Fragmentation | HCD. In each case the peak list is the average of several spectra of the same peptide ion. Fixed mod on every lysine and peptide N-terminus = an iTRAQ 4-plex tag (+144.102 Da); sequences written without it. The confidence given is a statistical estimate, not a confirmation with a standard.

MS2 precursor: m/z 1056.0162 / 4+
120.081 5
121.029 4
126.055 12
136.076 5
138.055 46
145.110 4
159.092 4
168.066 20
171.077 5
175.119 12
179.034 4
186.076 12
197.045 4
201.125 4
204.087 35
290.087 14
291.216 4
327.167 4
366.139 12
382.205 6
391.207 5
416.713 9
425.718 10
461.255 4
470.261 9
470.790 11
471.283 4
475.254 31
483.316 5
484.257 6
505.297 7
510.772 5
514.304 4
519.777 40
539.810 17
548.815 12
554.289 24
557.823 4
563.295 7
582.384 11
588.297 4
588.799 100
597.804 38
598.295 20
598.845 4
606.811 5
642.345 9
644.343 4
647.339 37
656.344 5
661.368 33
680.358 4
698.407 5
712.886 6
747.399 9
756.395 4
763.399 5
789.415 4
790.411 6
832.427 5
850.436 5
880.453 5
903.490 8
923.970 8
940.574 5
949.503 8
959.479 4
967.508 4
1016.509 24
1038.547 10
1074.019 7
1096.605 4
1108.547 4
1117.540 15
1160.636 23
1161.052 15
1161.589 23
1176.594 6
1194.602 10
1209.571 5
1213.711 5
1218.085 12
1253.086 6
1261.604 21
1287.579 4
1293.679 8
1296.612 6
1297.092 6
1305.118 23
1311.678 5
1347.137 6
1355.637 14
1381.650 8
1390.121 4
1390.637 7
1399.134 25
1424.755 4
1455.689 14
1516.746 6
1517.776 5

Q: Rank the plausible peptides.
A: RLS[Phospho]VTSVASSVISTSSNSSDNASSRPGSDGSILEPLFER (probable, 90%); RLSVT[Phospho]SVASSVISTSSNSSDNASSRPGSDGSILEPLFER (unlikely, 5%)
Positional isomers that this scan does not fully resolve.

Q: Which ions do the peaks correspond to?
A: F immonium at 120.081, intact tag at 145.110, y1 at 175.119, int. VT at 201.125, b5-H2O(2+) at 382.205, b5(2+) at 391.207, b6-H2O(2+) at 425.718, b8-H3PO4(2+) at 470.790, b7-H2O(2+) at 475.254, b3-H3PO4 at 483.316, b7(2+) at 484.257, b8-H2O(2+) at 510.772, b9-H3PO4(2+) at 514.304, b8(2+) at 519.777, b9-H2O(2+) at 554.289, b10-H3PO4(2+) at 557.823, b9(2+) at 563.295, b4-H3PO4 at 582.384, b10-H2O(2+) at 597.804, b10-NH3(2+) at 598.295, b10(2+) at 606.811, y5-NH3 at 644.343, b11-H2O(2+) at 647.339, b11(2+) at 656.344, y5 at 661.368, b4 at 680.358, b12(2+) at 712.886, b13-H2O(2+) at 747.399, b13(2+) at 756.395, b5-H2O at 763.399, y6 at 790.411, b15(2+) at 850.436, y16(2+) at 880.453, y7 at 903.490, y17(2+) at 923.970, b8-H3PO4 at 940.574, b7-H2O at 949.503, y18(2+) at 959.479, b7 at 967.508, y19(2+) at 1016.509, b8 at 1038.547, y20(2+) at 1074.019, b9-NH3 at 1108.547, y21(2+) at 1117.540, y10 at 1160.636, y22(2+) at 1161.052, b10-H2O at 1194.602, y23-NH3(2+) at 1209.571, b11-H3PO4 at 1213.711, y23(2+) at 1218.085, y24-NH3(2+) at 1253.086, y24(2+) at 1261.604, b11-H2O at 1293.679, y25-NH3(2+) at 1296.612, y25(2+) at 1305.118, b11 at 1311.678, y26-NH3(2+) at 1347.137, y26(2+) at 1355.637, y27-H2O(2+) at 1390.121, y27-NH3(2+) at 1390.637, y27(2+) at 1399.134, b12 at 1424.755, y28(2+) at 1455.689, y14 at 1516.746

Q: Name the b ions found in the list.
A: b4, b5, b7, b8, b9, b10, b11, b12, b13 and b15.

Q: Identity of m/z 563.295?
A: For m/z 563.295, the assignment is b9(2+): the first 9 residues (RLSVTSVAS), charge 2+.